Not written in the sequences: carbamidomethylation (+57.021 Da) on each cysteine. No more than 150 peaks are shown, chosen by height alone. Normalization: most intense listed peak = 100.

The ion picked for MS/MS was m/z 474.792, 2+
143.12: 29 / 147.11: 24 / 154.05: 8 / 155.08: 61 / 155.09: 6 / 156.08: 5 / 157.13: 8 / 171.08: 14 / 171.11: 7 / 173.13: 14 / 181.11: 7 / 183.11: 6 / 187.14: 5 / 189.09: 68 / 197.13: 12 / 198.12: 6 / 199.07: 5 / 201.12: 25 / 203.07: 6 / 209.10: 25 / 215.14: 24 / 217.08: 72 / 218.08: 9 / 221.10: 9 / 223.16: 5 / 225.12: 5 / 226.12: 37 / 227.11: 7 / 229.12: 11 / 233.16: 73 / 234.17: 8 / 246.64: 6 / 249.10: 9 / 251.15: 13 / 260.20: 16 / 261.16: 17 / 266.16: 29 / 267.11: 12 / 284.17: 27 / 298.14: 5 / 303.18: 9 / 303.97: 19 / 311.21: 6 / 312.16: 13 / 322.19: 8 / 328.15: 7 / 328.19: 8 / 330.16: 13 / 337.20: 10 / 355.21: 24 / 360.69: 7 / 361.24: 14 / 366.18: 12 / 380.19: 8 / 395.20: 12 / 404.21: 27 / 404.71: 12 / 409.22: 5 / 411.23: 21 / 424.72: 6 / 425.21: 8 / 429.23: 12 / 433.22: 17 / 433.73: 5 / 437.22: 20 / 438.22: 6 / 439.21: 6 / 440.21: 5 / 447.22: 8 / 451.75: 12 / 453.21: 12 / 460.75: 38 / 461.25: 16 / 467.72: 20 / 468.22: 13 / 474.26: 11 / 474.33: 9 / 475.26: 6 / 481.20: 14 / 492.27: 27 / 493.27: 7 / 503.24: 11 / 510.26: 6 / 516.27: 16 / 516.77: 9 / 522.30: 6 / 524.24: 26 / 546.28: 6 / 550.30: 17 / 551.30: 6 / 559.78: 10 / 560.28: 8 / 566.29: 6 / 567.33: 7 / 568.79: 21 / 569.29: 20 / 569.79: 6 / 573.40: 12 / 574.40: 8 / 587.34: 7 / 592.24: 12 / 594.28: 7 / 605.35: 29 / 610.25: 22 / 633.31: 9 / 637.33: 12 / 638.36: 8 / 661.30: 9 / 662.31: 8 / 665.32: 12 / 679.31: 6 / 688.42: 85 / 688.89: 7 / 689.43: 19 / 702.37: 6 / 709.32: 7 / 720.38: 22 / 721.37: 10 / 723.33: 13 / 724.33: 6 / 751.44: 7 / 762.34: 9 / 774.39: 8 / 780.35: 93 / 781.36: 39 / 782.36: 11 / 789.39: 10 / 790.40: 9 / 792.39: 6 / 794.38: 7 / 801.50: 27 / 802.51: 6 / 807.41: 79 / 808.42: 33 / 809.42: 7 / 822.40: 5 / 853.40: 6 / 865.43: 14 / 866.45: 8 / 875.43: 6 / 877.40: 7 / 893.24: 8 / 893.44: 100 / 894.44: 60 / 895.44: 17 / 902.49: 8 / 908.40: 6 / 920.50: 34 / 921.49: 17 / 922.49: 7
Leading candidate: FLDVLTIK
Assignment confidence: 90%
Chemical formula: C46H77N9O12 | Calculated mass: 947.5692 Da | Intensity explained: 13% | Bonds covered: 6 of 7 | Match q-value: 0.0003 | Protein: Nesprin-2 (SYNE2, F1MF78) | Position in protein: 346-353
Matched peaks: 147.11 y1+; 233.16 a2+; 234.17 a2+ iso1; 260.20 y2+; 261.16 b2+; 361.24 y3+; 573.40 y5+; 574.40 y5+ iso1; 688.42 y6+; 689.43 y6+ iso1; 801.50 y7+; 802.51 y7+ iso1

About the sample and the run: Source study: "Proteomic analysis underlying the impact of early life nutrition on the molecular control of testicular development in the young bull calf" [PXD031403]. Sample source (organism): Bos taurus. Sample details: material: testes parenchyma. Digest: trypsin. Note that the data were acquired on Q Exactive with HCD fragmentation.